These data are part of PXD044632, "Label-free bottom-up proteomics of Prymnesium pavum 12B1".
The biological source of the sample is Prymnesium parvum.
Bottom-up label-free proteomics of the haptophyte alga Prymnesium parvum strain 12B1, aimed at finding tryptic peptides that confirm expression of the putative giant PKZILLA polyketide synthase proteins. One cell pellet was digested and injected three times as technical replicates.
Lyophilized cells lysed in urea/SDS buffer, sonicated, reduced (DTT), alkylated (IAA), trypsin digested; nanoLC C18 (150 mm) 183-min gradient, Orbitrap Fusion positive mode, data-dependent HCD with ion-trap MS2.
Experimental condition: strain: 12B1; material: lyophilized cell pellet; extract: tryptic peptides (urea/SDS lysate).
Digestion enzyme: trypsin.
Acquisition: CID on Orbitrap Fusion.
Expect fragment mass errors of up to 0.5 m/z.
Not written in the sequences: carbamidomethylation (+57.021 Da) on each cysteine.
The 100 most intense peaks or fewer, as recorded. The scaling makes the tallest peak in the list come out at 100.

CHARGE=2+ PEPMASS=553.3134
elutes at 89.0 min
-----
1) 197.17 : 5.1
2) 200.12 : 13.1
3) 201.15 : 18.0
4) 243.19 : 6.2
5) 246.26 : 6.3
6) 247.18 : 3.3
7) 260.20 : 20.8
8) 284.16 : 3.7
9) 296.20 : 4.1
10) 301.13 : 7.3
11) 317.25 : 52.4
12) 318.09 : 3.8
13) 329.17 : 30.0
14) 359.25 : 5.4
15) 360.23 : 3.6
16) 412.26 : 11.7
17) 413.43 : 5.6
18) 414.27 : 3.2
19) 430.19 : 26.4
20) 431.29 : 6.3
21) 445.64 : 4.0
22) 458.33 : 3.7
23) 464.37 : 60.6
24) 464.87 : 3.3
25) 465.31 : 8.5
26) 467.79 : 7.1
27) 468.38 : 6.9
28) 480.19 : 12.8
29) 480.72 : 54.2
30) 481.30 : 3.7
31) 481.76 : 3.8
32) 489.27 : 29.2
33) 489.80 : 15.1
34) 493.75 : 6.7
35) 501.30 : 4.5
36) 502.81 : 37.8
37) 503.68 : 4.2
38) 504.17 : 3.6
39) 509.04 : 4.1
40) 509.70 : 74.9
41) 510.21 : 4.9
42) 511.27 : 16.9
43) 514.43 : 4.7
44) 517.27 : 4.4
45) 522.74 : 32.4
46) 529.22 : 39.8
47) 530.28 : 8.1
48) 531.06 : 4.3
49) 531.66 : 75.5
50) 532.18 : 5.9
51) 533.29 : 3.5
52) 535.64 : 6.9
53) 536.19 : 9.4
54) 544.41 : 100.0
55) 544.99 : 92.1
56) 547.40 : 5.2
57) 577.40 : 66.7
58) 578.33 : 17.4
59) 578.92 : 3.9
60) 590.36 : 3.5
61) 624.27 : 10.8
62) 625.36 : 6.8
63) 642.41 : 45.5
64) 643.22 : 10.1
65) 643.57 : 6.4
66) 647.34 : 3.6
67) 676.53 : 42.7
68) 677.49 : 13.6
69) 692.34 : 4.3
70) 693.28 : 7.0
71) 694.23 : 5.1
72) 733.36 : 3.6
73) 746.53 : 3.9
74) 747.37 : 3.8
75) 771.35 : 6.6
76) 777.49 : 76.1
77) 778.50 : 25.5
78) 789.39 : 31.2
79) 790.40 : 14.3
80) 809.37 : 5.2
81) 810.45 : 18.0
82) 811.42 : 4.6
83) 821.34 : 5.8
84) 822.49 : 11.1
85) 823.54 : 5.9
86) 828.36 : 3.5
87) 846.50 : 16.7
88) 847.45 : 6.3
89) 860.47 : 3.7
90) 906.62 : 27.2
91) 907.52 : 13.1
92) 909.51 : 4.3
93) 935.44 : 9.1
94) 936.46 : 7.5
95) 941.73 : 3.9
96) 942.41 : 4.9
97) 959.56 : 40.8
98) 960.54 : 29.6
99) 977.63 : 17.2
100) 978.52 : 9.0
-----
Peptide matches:
1. GAAETVLFGLK, confident
PTMs: none
Formula: C51H84N12O15
Calculated mass: 1104.6179 Da
Precursor error: -5.1 ppm
Observed mass: 1104.612 Da
Residues the ladder does not order: G1-A2
Annotated peaks:
- 200.12: b3
- 243.19: y2-NH3
- 260.20: y2
- 301.13: a4
- 317.25: y3
- 329.17: b4
- 412.26: b5-H2O
- 430.19: b5
- 431.29: b5 isotope
- 464.37: y4
- 489.27: y9++
- 501.30: a6
- 511.27: b6-H2O
- 529.22: b6
- 530.28: b6 isotope
- 544.41: precursor-H2O++
- 577.40: y5
- 578.33: y5 isotope
- 624.27: b7-H2O
- 642.41: b7
- 643.22: b7 isotope
- 676.53: y6
- 677.49: y6 isotope
- 771.35: b8-H2O
- 777.49: y7
- 778.50: y7 isotope
- 789.39: b8
- 790.40: b8 isotope
- 828.36: b9-H2O
- 846.50: b9
- 847.45: b9 isotope
- 906.62: y8
- 907.52: y8 isotope
- 959.56: b10
- 977.63: y9
- 978.52: y9 isotope